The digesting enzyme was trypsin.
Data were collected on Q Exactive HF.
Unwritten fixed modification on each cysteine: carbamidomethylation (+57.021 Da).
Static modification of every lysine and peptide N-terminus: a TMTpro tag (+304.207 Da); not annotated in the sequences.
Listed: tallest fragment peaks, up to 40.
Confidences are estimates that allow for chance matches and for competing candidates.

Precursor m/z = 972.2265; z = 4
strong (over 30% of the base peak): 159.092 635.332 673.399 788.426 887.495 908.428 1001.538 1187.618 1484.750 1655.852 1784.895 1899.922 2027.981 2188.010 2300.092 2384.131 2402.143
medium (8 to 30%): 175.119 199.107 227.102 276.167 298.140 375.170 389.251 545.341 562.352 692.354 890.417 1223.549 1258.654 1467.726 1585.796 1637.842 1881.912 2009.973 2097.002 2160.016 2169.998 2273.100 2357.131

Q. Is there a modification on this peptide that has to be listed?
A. No.

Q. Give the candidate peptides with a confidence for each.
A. SAGDGTDWEKEDQCLTPEAWNVDQGVITR (confidence 99%)

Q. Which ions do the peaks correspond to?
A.
- y1+, 175.119
- y2+, 276.167
- y3+, 389.251
- y5+, 545.341
- y6+, 673.399
- y7+, 788.426
- y8+, 887.495
- y9+, 1001.538
- y10+, 1187.618
- y11+, 1258.654
- y13+, 1484.750
- y14+, 1585.796
- b4+, 635.332
- b5+, 692.354
- b7+, 908.428
- b9+, 1223.549
- b10+, 1655.852
- b11+, 1784.895
- b12+, 1899.922
- b13+, 2027.981
- b14+, 2188.010
- b16+, 2402.143
- y13-NH3+, 1467.726
- b7-H2O+, 890.417
- b10-H2O+, 1637.842
- b12-H2O+, 1881.912
- b13-H2O+, 2009.973
- b14-H2O+, 2169.998
- b16-H2O+, 2384.131
- a14+, 2160.016
- int TP, 199.107
- int PE, 227.102
- int PEA, 298.140
- int CLT, 375.170
- int EK, 562.352
- Imm-W, 159.092